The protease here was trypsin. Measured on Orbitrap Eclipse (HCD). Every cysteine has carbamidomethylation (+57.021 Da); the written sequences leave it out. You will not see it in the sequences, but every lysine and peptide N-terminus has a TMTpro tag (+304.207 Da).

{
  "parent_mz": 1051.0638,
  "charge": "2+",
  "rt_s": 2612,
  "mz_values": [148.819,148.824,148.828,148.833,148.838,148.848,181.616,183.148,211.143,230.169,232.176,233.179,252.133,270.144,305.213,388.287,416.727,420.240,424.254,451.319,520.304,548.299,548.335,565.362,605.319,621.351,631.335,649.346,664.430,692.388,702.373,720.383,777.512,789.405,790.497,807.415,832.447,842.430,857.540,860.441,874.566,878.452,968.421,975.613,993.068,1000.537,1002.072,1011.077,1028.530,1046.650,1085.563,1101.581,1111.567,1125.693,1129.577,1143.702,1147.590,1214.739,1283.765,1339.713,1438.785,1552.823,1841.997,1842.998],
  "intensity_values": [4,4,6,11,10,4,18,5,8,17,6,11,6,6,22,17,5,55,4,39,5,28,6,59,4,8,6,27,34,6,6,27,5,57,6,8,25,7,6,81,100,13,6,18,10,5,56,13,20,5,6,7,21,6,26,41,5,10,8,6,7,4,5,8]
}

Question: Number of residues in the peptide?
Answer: Length: 14 residues.

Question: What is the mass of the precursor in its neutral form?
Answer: Neutral mass: 2100.113 Da; formula: (m/z − 1.00728) × 2.

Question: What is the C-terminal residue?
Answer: It is lysine (K).

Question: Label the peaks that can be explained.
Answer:
ion	m/z
y1	451.319
y2	565.362
y3	664.430
y4	777.512
y5	874.566
y6	975.613
y7	1046.650
y8	1143.702
y9	1214.739
b1	420.240
b2	548.299
b3	649.346
b4	720.383
y2-NH3	548.335
y5-NH3	857.540
y8-H2O	1125.693
y10-H3PO4	1283.765
b3-H2O	631.335
b4-H2O	702.373
b5-H3PO4	789.405
b6-H3PO4	860.441
b8-H3PO4	1028.530
b9-H3PO4	1129.577
b11-H3PO4	1339.713
b12-H3PO4	1438.785
b13-H3PO4	1552.823
a2	520.304
a3	621.351
a4	692.388
p-H3PO4(2+)	1002.072
int(PL-CO)	183.148
int(PL)	211.143
int(PAT-H2O)	252.133
int(PAT)	270.144
int(PLVN)	424.254
tag ion	305.213

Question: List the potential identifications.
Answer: DQTAS(ph)APATPLVNK - 99%

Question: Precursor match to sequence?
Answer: A theoretical m/z of 1051.0629 puts the error at +0.8 ppm.